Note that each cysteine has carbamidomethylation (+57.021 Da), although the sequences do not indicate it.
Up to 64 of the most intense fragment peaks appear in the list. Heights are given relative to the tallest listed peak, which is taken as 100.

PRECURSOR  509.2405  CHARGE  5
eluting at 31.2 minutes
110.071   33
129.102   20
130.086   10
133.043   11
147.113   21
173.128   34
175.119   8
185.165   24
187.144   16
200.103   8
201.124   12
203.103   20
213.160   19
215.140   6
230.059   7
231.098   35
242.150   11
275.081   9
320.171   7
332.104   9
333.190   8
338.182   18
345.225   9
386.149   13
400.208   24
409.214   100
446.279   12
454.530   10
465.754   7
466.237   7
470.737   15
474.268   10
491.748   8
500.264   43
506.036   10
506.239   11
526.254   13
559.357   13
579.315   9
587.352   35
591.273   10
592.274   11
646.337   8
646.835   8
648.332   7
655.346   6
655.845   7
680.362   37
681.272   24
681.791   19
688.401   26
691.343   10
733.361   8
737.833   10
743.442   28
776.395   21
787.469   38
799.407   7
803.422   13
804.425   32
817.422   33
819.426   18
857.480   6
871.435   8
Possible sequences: {"HKEENNEHLDDLQAAEHAWQK": 0.60}
Measured neutral mass: 2541.166 Da
Assignments: 110.071 imm(H) | 129.102 y1-H2O+ | 130.086 y1-NH3+ | 147.113 y1+ | 454.530 b11+++ | 470.737 y8++ | 506.239 b4-H2O+ | 526.254 y9-NH3++ | 737.833 b12++
Another precursor seems to contribute: CNGVLEGIR, charge 2, m/z 509.26; its peaks: 175.119 y1+ | 275.081 b2+ | 332.104 b3+ | 345.225 y3+ | 474.268 y4+ | 587.352 y5+ | 743.442 y7+ | 857.480 y8+

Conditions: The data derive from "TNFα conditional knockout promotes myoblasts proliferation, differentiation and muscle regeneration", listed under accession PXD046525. The sample derives from Mus musculus. Peptides were generated by digestion with trypsin. Fragmentation by HCD; spectra measured on Orbitrap Exploris 480.